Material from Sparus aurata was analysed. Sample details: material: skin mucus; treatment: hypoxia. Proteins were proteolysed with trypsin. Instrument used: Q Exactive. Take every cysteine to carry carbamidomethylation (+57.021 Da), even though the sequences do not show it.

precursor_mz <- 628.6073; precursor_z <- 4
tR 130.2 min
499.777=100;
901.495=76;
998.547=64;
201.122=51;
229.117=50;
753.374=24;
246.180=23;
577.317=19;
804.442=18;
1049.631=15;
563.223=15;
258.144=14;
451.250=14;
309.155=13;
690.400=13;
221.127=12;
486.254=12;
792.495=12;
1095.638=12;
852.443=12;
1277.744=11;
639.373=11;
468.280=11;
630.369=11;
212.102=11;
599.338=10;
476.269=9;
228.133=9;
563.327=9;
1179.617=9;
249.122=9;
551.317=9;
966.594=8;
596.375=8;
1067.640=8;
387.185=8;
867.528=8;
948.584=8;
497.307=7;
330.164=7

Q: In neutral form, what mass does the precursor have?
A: Multiplying (m/z − 1.00728) by 4 gives a neutral mass of 2510.400 Da.

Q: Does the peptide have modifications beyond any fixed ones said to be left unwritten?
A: None.

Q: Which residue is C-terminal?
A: K, lysine.

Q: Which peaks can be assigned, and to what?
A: y2 +VK = 246.180, y4 +TE = 476.269, y5 +T = 577.317, y6 +L = 690.400, y7 +N = 804.442, y8 +P = 901.495, y8^2 = 451.250, y9 +P = 998.547, y9^2 = 499.777, b2 +VE = 229.117, b3 +T = 330.164, b4 +G = 387.185, b5 +V = 486.254, b6 +L = 599.338, b11 = 1095.638, b13-H2O = 1277.744, b13-H2O^2 = 639.373, a2 = 201.122, a11 = 1067.640, int(PN) = 212.102, int(TF-CO) = 221.127, int(NL) = 228.133, int(TF) = 249.122, int(TGV) = 258.144, int(PPN) = 309.155, int(PGTLV) = 468.280

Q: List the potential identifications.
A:
* VETGVLKPGTLVTFAPPNLTTEVK - near certain

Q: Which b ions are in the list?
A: b2, b3, b4, b5, b6 and b11.

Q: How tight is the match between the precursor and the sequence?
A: We calculate m/z 628.6072, so the error is +0.2 ppm.